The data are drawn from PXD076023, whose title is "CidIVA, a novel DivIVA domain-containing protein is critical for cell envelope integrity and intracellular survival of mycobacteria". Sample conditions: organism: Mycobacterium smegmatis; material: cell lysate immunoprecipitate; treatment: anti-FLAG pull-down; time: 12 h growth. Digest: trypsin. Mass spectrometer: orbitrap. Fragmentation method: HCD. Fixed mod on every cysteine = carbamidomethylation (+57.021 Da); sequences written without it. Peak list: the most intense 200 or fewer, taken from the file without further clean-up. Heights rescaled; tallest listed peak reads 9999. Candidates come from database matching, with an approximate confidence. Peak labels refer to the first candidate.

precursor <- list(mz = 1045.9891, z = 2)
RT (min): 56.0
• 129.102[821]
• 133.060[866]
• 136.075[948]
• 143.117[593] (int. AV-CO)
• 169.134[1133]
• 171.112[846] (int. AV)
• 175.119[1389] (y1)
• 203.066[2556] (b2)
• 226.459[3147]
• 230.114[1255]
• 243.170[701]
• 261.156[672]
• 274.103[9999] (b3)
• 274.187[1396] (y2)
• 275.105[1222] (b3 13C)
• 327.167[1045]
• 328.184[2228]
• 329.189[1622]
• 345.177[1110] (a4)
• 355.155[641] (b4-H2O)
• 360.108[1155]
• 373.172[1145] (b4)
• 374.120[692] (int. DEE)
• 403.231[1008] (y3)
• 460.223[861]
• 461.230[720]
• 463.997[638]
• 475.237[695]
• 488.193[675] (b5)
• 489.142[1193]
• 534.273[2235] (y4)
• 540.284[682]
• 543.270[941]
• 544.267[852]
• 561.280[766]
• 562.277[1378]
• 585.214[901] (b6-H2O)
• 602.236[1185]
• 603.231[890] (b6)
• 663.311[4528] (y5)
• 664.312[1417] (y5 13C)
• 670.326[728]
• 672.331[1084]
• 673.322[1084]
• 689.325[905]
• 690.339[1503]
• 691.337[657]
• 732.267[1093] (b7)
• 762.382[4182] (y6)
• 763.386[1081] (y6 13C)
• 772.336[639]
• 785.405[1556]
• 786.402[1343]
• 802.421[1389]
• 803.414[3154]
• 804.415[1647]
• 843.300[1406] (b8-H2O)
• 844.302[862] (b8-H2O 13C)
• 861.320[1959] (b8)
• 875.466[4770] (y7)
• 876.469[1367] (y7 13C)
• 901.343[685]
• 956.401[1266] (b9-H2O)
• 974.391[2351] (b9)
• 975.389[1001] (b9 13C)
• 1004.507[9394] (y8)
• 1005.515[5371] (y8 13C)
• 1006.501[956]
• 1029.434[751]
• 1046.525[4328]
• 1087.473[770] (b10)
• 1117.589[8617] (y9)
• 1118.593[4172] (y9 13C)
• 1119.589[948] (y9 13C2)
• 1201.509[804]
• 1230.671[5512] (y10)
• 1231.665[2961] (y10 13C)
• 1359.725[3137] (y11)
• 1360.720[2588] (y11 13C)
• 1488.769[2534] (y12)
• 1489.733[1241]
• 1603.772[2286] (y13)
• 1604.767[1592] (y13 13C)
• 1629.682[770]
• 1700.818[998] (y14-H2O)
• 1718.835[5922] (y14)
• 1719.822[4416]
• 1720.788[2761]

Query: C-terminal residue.
Arginine [R].

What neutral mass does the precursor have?
That works out to 2089.964 Da: (m/z − 1.00728) × 2.

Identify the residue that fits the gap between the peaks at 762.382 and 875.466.
They sit 113.084 apart, and that matches leucine or isoleucine (L/I) (residue mass 113.084).

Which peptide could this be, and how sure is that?
- SDAVDDEELIELVEMEVR - 99%

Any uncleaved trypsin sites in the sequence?
Count: 0.